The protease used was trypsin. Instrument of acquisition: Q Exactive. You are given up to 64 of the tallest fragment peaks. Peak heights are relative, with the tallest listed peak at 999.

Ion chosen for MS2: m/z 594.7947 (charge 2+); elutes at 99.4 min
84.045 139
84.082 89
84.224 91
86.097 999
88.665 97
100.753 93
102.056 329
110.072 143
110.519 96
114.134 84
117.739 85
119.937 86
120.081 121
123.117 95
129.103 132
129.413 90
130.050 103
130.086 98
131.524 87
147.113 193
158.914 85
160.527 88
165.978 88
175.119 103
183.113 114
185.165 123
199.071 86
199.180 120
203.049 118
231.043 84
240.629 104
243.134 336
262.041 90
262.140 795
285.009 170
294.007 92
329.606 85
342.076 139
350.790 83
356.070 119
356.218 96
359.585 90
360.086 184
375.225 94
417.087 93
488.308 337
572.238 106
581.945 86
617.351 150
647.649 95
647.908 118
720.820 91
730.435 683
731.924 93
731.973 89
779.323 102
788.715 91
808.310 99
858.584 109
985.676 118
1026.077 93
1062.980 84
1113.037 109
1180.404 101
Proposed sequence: C(+39.99)SEVLELIDK
Probability: 0.75
Next best: n/a
Neutral mass: 1187.575 Da
Assignments:
84.045 139 imm(E-H2O)
84.082 89 imm(K-NH3)
84.224 91 unknown
86.097 999 imm(L/I)
88.665 97 unknown
100.753 93 unknown
102.056 329 imm(E)
110.072 143 unknown
110.519 96 unknown
114.134 84 unknown
117.739 85 unknown
119.937 86 unknown
120.081 121 unknown
123.117 95 unknown
129.103 132 y1-H2O
129.413 90 unknown
130.050 103 unknown
130.086 98 y1-NH3
131.524 87 unknown
147.113 193 y1
158.914 85 unknown
160.527 88 unknown
165.978 88 unknown
175.119 103 unknown
183.113 114 unknown
185.165 123 unknown
199.071 86 unknown
199.180 120 unknown
203.049 118 a2
231.043 84 b2
240.629 104 unknown
243.134 336 internal-LE
262.041 90 unknown
262.140 795 y2
285.009 170 unknown
294.007 92 unknown
329.606 85 unknown
342.076 139 b3-H2O
350.790 83 unknown
356.070 119 unknown
356.218 96 internal-LEL
359.585 90 unknown
360.086 184 b3
375.225 94 y3
417.087 93 unknown
488.308 337 y4
572.238 106 b5
581.945 86 unknown
617.351 150 y5
647.649 95 unknown
647.908 118 unknown
720.820 91 unknown
730.435 683 y6
731.924 93 unknown
731.973 89 unknown
779.323 102 unknown
788.715 91 unknown
808.310 99 unknown
858.584 109 unknown
985.676 118 unknown
1026.077 93 unknown
1062.980 84 unknown
1113.037 109 unknown
1180.404 101 unknown